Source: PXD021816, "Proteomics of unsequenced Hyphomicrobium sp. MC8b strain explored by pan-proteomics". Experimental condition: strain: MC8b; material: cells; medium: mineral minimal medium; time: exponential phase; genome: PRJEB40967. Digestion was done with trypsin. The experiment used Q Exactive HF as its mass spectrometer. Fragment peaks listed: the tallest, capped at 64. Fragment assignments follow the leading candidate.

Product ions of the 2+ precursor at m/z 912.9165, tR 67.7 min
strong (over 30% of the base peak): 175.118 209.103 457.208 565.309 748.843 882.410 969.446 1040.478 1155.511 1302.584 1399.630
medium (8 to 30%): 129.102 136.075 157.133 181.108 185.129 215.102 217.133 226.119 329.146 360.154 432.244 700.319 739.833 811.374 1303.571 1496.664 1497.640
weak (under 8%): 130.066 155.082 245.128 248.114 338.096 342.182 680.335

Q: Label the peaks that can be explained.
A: 175.118 (y(1) +R); 565.309 (y(5)); 680.335 (y(6) +D); 811.374 (y(7) +M); 882.410 (y(8) +A); 969.446 (y(9) +S); 1040.478 (y(10) +A); 1155.511 (y(11) +D); 1302.584 (y(12) +F); 1399.630 (y(13) +P); 700.319 (y(13)^2); 1496.664 (y(14) +P); 748.843 (y(14)^2); 215.102 (b(2) +VD); 329.146 (b(3) +N); 739.833 (y(14)-H2O^2); 217.133 (int PF-CO); 245.128 (int PF); 342.182 (int PPF); 360.154 (int PFD); 457.208 (int PPFD); 136.075 (imm(Y))

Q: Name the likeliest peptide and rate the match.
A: VDNPPFDASAMDGYAVR
Estimated probability: 0.99

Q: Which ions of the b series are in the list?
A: b2 and b3.